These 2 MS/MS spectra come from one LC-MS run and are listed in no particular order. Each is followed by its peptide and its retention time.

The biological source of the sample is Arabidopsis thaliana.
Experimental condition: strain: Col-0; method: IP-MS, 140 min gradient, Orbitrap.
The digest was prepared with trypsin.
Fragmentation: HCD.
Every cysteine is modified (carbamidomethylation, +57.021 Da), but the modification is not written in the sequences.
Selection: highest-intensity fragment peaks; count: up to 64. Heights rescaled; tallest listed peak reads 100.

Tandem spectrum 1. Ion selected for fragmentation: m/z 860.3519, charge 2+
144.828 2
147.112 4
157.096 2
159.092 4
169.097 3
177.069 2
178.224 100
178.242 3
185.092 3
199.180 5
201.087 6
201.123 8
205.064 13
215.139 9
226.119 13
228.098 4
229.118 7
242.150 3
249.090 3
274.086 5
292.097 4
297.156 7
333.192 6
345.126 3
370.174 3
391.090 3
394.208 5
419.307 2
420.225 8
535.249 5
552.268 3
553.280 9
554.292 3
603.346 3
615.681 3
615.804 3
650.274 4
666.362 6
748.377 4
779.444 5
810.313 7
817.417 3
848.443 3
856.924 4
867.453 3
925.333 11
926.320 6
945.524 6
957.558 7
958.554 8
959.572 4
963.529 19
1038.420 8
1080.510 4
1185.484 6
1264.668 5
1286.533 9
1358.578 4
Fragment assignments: 147.112 = y1, 333.192 = y2, 420.225 = y3, 535.249 = y4, 650.274 = y5, 810.313 = y6, 925.333 = y7, 1038.420 = y8, 1185.484 = y9, 1286.533 = y10, 205.064 = b2, 292.097 = b3, 228.098 = b3-CH4SO, 274.086 = b3-H2O, 345.126 = b4-H2O, 370.174 = b5-CH4SO, 177.069 = a2, 391.090 = internal DCD, 159.092 = Imm-W
Ranking:
#1 M(ox)GSAATFIDCDDSWK (secure, 99%)
tR = 75.3 min

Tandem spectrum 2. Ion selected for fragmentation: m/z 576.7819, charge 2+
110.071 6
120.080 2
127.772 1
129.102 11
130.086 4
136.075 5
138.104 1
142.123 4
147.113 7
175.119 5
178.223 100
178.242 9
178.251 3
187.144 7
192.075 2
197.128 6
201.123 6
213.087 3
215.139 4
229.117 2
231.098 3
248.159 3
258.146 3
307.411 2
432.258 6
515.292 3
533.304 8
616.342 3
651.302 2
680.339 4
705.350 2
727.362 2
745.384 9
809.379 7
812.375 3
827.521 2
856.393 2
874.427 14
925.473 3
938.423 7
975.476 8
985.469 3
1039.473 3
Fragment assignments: 175.119 = y1, 432.258 = y4, 533.304 = y5, 680.339 = y6, 809.379 = y7, 938.423 = y8, 1039.473 = y9, 215.139 = b2, 515.292 = y5-H2O, 616.342 = y6-CH4SO, 745.384 = y7-CH4SO, 874.427 = y8-CH4SO, 975.476 = y9-CH4SO, 197.128 = b2-H2O, 187.144 = a2, 258.146 = internal GSL
Ranking:
#1 LTEEM(ox)TGSLR (secure, 99%)
tR = 23.1 min